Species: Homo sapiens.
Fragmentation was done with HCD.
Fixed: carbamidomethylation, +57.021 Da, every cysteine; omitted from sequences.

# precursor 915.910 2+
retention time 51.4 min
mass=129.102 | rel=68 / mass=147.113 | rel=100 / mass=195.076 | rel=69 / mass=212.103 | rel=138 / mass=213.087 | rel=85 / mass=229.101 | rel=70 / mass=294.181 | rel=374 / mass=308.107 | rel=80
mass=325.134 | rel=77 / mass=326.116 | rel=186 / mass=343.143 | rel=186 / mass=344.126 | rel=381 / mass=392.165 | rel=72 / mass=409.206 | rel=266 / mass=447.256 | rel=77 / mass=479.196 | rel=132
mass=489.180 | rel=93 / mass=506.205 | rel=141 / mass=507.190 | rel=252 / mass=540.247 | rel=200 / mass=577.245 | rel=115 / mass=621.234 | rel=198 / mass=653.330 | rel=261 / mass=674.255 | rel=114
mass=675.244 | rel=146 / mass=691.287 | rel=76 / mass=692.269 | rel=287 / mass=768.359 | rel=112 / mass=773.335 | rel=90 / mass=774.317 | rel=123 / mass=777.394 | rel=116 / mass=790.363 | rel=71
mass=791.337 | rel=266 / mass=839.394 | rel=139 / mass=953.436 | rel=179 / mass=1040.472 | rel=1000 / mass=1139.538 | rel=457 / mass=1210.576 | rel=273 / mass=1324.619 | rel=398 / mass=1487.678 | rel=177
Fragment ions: 1040.472 = y9, 1139.538 = y10, 1324.619 = y12, 344.126 = b3, 294.181 = y2, 692.269 = b6, 1210.576 = y11, 791.337 = b7, 409.206 = y3, 653.330 = y5, 507.190 = b4, 540.247 = y4, 621.234 = b5, 326.116 = b3-H2O, 953.436 = y8, 1487.678 = y13, 675.244 = b6-NH3, 506.205 = PMYN internal, 839.394 = y7, 479.196 = a4, 774.317 = b7-NH3, 577.245 = PMYNA internal, 674.255 = b6-H2O, 768.359 = y6, 147.113 = y1, 489.180 = b4-H2O, 773.335 = b7-H2O, 213.087 = b2, 392.165 = PMY internal, 229.101 = PM internal, 195.076 = b2-H2O, 129.102 = y1-H2O
Suggested sequence: N[Deamidated]PMYNAVSNADLMDFK, probability 75%; NPMYNAVSNADLMDFK selected as M+1, probability 15%
The extra dalton could be deamidation or an isotope peak.
Protein: Natriuretic peptides A (NPPA, P01160)
Location: 26-41
Taxon: Homo sapiens
Measured neutral mass: 1829.805 Da